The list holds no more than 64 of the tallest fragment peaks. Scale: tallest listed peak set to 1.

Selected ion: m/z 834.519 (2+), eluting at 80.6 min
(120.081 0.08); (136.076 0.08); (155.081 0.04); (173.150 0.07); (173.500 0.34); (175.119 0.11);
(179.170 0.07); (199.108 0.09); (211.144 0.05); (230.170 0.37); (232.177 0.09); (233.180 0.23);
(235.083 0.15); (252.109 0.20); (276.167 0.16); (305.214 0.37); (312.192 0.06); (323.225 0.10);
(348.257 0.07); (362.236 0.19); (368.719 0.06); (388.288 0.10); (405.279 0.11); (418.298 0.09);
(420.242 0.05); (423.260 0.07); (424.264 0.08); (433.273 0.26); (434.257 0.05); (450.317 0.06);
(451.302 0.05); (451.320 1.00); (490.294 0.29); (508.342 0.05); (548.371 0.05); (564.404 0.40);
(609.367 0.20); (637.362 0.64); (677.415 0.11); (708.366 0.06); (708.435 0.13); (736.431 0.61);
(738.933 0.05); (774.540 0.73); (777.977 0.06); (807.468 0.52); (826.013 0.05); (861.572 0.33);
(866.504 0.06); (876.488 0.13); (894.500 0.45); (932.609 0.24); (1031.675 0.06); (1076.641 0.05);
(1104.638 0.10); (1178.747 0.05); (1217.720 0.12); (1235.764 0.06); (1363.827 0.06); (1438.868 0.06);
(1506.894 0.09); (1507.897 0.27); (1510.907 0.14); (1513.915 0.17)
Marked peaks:
y1	451.320
y2	564.404
y4	774.540
y5	861.572
y6	932.609
y7	1031.675
y8	1178.747
y9	1235.764
b1	362.236
b2	433.273
b3	490.294
b4	637.362
b5	736.431
b6	807.468
b7	894.500
b9	1104.638
b10	1217.720
b7-18	876.488
a2	405.279
a4	609.367
a5	708.435
a7	866.504
a9	1076.641
parent-17(2+)	826.013
internal-PL	211.144
imm(F)	120.081
whole tag	305.214
Candidates, best first:
1. (tmtpro)-GAGFVASPLLK(tmtpro) (99%)
Mods: a TMTpro tag on the N-terminus and a TMTpro tag on K11 | Molecular formula: C66[13C]14H132N14[15N]4O19 | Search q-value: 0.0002 | From protein: Arylsulfatase B (Arsb, P50430) | Residues: 323-333 | Taxon: Rattus norvegicus | Observed mass: 1667.023 Da

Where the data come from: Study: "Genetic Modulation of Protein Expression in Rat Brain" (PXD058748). The sample material stems from Rattus norvegicus. Recorded for this sample: material: whole brain. For digestion, trypsin was used. Mass spectrometer Orbitrap Fusion, fragmentation HCD.